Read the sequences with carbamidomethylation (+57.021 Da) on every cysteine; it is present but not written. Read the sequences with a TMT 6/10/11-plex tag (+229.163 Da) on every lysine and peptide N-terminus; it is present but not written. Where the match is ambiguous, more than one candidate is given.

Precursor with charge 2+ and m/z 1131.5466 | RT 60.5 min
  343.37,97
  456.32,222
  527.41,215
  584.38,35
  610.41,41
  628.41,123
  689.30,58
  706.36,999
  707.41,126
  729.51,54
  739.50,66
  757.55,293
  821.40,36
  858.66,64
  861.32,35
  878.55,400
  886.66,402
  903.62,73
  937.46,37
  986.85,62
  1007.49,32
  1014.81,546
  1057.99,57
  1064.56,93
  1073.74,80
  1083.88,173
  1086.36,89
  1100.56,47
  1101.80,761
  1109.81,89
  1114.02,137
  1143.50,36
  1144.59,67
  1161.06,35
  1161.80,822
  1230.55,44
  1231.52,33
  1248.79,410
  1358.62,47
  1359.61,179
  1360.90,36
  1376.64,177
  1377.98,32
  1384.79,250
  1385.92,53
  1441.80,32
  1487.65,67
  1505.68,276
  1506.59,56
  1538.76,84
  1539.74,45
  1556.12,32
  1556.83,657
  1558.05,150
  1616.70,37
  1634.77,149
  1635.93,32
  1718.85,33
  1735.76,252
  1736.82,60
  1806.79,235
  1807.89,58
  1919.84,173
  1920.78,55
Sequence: LLATEEQSPGEGDGNCVTR
Chance of being right: 99%
Calculated mass: 2261.0797 Da | Mass error: -0.5 ppm | Backbone bonds with an ion: 13 of 18 | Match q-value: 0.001 | Protein match: Ceruloplasmin (CP, P00450) | Position in protein: 159-177 | Protein's organism: Homo sapiens | Neutral mass: 2261.079 Da | Cleavage: one end was not made by the enzyme | Order not fixed by the main ion series: G14-R19
Peak labels: b1 (343.37), b2 (456.32), b3 (527.41), b4-H2O (610.41), b4 (628.41), y6 (706.36), y6 M+1 (707.41), a5 (729.51), b5-H2O (739.50), b5 (757.55), y7 (821.40), a6 (858.66), y8 (878.55), b6 (886.66), y9 (1007.49), b7 (1014.81), y10 (1064.56), a8 (1073.74), b8 (1101.80), y11-H2O (1143.50), y11-NH3 (1144.59), y11 (1161.80), y12-H2O (1230.55), y12 (1248.79), y13-H2O (1358.62), y13-NH3 (1359.61), y13 (1376.64), b11 (1384.79), b11 M+1 (1385.92), b12 (1441.80), y14-H2O (1487.65), y14 (1505.68), y14 M+1 (1506.59), b13-H2O (1538.76), b13 (1556.83), y15-H2O (1616.70), y15 (1634.77), y15 M+1 (1635.93), y16-NH3 (1718.85), y16 (1735.76), y16 M+1 (1736.82), y17 (1806.79), y17 M+1 (1807.89), y18 (1919.84), y18 M+1 (1920.78)

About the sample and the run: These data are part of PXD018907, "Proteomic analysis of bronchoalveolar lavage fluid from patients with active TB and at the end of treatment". Species sampled: Homo sapiens. The protease here was trypsin. Fragmentation by CID; spectra measured on Orbitrap Fusion Lumos. Fragments were measured at unit resolution, so match them within 0.5 m/z.